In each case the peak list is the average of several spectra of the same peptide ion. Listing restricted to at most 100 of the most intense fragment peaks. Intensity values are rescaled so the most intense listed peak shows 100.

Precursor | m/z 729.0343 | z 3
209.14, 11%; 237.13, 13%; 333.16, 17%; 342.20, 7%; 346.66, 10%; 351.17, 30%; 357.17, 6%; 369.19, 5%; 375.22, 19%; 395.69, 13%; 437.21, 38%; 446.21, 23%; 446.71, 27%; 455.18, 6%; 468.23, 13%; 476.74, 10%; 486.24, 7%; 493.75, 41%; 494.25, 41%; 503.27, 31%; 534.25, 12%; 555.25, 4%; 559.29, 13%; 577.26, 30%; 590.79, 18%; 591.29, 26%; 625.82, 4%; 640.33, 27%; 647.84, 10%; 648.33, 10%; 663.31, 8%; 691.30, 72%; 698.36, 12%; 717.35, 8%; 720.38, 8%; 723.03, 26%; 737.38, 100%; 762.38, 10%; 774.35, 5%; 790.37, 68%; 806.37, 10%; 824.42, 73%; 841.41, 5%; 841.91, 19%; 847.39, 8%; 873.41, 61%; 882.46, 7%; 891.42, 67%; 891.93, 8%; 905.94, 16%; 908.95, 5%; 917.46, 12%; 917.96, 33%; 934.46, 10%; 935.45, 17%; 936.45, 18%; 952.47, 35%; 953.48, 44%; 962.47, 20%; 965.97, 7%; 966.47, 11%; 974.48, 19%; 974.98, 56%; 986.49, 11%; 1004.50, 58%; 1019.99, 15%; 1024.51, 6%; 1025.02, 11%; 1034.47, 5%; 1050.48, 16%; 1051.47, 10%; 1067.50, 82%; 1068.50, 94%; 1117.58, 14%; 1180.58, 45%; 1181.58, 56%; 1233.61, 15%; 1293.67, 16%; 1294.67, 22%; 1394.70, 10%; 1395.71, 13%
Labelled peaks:
375.22	y3 +LDK
503.27	y4 +Q
640.33	y5 +H
737.38	y6 +P
369.19	y6^2
824.42	y7 +S
953.48	y8 +Q[Deamidated]
1068.50	y9 +D
1181.58	y10 +L
591.29	y10^2
1294.67	y11 +L
647.84	y11^2
1395.71	y12 +T
698.36	y12^2
917.96	y16^2
974.98	y17^2 +N
1024.51	y18^2 +V
237.13	b2 +HV
351.17	b3 +N
577.26	b5 +PE
691.30	b6 +N
790.37	b7 +V
395.69	b7^2
891.42	b8 +T
446.21	b8^2
1004.50	b9 +L
1117.58	b10 +L
559.29	b10^2
841.91	b15^2
905.94	b16^2 +Q
962.47	b17^2 +L
1019.99	b18^2 +D
486.24	y4-17
720.38	y6-17
935.45	y8-18
936.45	y8-17
468.23	y8-18^2
1050.48	y9-18
1051.47	y9-17
908.95	y16-18^2
965.97	y17-18^2
966.47	y17-17^2
333.16	b3-18
873.41	b8-18
437.21	b8-18^2
986.49	b9-18
493.75	b9-18^2
494.25	b9-17^2
209.14	a2
663.31	a6
762.38	a7
723.03	prec-18^3
342.20	internal LLD
357.17	internal QLD
455.18	internal NPEN
648.33	y11^2 iso1
1025.02	y18^2 iso1
Rank 1: HVNPENVTLLDQ[Deamidated]SPHQLDK [99%]
Theoretical neutral mass: 2184.0811 Da
Share of listed intensity explained: 80%
Cleavages seen: 17 of 18
Order not shown by the fragments: P4-E5

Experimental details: The analysed material came from Zea mays. Acquired with CID fragmentation.